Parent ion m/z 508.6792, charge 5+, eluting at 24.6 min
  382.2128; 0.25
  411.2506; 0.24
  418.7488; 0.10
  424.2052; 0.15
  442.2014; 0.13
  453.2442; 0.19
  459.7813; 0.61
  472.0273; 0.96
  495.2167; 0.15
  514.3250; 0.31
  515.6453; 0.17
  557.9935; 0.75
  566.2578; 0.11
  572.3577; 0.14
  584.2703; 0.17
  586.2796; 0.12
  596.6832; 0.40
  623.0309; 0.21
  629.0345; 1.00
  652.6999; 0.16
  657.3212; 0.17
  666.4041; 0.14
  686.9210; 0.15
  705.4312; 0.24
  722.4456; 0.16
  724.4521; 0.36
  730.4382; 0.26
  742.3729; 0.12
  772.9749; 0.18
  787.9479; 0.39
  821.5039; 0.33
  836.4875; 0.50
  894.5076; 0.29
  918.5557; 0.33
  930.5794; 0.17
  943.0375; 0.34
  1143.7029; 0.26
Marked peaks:
int. PAAAA 382.2128
y(7)^2 411.2506
b(5) 442.2014
int. PAAAAA 453.2442
y(8)^2 459.7813
b(6)-18 495.2167
y(14)^3 515.6453
b(7)-18 566.2578
y(10)^2 572.3577
b(7) 584.2703
y(17)^3 596.6832
y(18)^3 629.0345
y(19)^3 652.6999
y(12)^2 686.9210
y(13)^2 722.4456
y(6) 724.4521
y(14)^2 772.9749
y(7) 821.5039
y(17)^2 894.5076
y(8) 918.5557
y(18)^2 943.0375
y(10) 1143.7029
Proposed peptides:
- DSPAAAAAPDGATATKPKPPPIGPK(cam)R, probability 35%
- anything else, probability 65%
Measured neutral mass: 2538.360 Da

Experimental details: Material from Arabidopsis thaliana was analysed. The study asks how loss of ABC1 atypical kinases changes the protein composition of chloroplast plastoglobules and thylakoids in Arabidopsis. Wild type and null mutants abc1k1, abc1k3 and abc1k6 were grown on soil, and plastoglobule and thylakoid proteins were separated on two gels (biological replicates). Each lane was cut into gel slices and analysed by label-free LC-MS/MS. Conditions of this sample: strain: Col-0; time: 2.5 weeks growth; medium: soil, 16 hour photoperiod. The sample was digested using trypsin. Acquisition instrument: Q Exactive.